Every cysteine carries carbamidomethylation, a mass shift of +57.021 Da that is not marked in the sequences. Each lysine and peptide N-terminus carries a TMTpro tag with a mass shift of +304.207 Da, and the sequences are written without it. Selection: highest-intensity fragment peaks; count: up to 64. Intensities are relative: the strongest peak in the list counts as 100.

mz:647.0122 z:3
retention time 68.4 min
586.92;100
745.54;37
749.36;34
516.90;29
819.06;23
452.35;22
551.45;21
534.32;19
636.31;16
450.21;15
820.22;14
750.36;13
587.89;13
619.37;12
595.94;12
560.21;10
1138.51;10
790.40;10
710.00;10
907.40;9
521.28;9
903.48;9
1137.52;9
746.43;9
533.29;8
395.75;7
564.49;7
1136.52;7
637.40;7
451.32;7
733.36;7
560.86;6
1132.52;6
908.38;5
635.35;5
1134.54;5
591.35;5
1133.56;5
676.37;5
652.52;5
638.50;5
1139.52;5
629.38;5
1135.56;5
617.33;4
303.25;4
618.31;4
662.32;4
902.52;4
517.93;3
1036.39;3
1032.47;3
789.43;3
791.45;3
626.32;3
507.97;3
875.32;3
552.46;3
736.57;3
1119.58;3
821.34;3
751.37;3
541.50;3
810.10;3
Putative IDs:
1) QTQAGLESAIDAFQR: 99%
Modified residues: only the fixed ones
Elemental formula: C77[13C]7H136N22[15N]2O28
Precursor mass error: +0.8 ppm
Share of listed intensity explained: 70%
Bond coverage: 12 of 14
From protein: Rhophilin-2 (RHPN2, Q8IUC4)
Species: Homo sapiens
Precursor neutral mass: 1938.015 Da
Stretches of unproven order: Q1-T2, Q14-R15
Peak identities:
303.25  y2
450.21  y3
452.35  b6++
516.90  b7++
521.28  y4
534.32  b2
551.45  b8-H2O++
560.21  b8++
586.92  b9-H2O++
595.94  b9++
636.31  y5
637.40  y5 iso1
652.52  b10++
662.32  b3
710.00  b11++
733.36  b4
745.54  b12++
749.36  y6
750.36  y6 iso1
790.40  b5
791.45  b5 iso1
819.06  b13++
903.48  b6
907.40  y8
908.38  y8 iso1
1032.47  b7
1036.39  y9
1119.58  b8
1132.52  y10-NH3
1133.56  y10-NH3 iso1

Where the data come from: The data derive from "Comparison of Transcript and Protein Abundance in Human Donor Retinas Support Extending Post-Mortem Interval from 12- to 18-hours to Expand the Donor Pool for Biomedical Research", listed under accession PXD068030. Species: Homo sapiens. Retina punches were lysed in SDS/TEAB by bead beating and sonication, then S-Trap trypsin digested and TMTpro 16-plex labelled. The mixture was split into 20 online high-pH fractions, then run on low-pH 140-min RP LC on an Orbitrap Eclipse with SPS-MS3. Sample conditions: material: retina (macular punch inferior to fovea); mixed in multiplex: post-mortem interval 12 h and 18 h, 7 donors; fraction: high pH fraction 22% acetonitrile. Enzyme used for proteolysis: trypsin. Which instrument and fragmentation? Orbitrap Eclipse and CID. Low-resolution MS/MS; allow 0.5 m/z on fragment masses.